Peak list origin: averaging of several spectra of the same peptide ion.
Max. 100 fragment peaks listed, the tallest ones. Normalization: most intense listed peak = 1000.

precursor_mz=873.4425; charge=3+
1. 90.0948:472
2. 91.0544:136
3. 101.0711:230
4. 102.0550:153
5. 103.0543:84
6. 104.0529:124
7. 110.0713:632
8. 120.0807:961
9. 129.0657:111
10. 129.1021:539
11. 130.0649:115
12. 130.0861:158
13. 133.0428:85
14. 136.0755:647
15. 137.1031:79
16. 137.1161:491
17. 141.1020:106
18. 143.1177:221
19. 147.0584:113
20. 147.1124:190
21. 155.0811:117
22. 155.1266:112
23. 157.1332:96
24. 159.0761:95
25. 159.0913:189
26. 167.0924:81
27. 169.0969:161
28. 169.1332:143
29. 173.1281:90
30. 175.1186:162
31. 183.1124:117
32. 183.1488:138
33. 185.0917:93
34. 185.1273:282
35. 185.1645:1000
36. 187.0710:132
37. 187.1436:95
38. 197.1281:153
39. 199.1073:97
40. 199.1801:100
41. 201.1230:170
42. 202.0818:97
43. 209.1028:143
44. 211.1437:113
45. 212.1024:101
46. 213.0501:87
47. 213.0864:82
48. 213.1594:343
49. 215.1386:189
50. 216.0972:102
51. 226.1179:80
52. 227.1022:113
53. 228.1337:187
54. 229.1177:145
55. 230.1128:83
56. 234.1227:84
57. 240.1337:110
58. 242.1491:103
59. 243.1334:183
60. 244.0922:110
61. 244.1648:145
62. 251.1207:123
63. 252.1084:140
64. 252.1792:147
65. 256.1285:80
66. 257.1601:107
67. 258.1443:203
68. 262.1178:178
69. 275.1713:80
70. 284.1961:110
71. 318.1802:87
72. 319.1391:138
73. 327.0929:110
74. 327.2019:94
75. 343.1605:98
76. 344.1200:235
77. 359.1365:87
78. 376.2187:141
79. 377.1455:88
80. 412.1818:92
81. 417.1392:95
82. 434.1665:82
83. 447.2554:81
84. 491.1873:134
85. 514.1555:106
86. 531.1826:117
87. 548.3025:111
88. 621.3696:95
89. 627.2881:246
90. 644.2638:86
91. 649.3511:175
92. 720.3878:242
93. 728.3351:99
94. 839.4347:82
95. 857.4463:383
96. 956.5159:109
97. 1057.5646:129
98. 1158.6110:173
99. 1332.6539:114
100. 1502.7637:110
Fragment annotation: [(147.1124, "y1"), (275.1713, "y2"), (376.2187, "y3"), (447.2554, "y4"), (548.3025, "y5"), (649.3511, "y6"), (720.3878, "y7"), (857.4463, "y8"), (956.5159, "y9"), (1057.5646, "y10"), (1158.6110, "y11"), (213.1594, "b2"), (327.2019, "b3"), (129.1021, "y1-H2O"), (130.0861, "y1-NH3"), (257.1601, "y2-H2O"), (258.1443, "y2-NH3"), (839.4347, "y8-H2O"), (185.1645, "a2"), (284.1961, "GII internal"), (318.1802, "FGI internal"), (319.1391, "NFG internal"), (343.1605, "IND internal"), (344.1200, "NDN internal"), (377.1455, "DNF internal"), (434.1665, "DNFG internal"), (491.1873, "NDNF internal"), (101.0711, "Imm-Q"), (102.0550, "Imm-E"), (104.0529, "Imm-M"), (110.0713, "Imm-H"), (120.0807, "Imm-F")]
Possible peptides: {"VINDNFGIIEGLM(co2)TTVHATTATQK": "very high"}
Mods: carboxylation on M13 | Chemical formula: C113H184N30O39S | Share of listed intensity explained: 44% | Bond coverage: 13 of 23 | Order not fixed by the main ion series: V1-I2, D4-M13

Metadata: The sample derives from Escherichia coli. Fragment ions were generated by HCD.